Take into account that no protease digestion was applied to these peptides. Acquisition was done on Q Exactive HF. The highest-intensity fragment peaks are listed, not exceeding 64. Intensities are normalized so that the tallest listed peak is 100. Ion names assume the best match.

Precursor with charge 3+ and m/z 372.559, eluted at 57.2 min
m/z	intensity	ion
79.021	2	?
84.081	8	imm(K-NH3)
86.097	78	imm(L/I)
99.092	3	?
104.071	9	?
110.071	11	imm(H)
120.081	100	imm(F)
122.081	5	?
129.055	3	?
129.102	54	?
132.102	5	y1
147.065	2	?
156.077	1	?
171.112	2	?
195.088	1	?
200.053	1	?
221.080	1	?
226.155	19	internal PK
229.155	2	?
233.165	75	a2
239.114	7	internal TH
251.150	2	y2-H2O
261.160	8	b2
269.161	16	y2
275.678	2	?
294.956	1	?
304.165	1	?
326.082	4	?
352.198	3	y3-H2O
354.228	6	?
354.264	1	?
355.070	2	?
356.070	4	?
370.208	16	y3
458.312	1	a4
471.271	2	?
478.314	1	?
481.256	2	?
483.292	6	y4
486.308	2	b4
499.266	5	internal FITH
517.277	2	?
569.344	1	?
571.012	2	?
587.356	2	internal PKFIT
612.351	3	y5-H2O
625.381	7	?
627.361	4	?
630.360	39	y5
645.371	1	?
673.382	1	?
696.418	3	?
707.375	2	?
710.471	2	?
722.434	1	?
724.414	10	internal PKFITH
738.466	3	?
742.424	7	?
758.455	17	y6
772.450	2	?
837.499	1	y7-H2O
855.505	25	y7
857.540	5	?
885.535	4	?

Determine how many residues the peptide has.
Peptide length = 9 residues.

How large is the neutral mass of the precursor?
Result 1114.655 Da; calc: (m/z − 1.00728) × 3.

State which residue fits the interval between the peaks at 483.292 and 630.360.
Measured gap 147.068 versus residue mass 147.068: a match to phenylalanine (F).

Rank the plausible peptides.
FIPKFITHL, probability 0.99

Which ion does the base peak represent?
m/z 120.081 is assigned as imm(F), that is, the immonium ion of phenylalanine.

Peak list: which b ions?
b2 and b4.

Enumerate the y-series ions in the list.
y1, y2, y3, y4, y5, y6 and y7.

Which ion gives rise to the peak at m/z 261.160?
It is b2 at m/z 261.160: the first 2 residues (FI), charge 1+.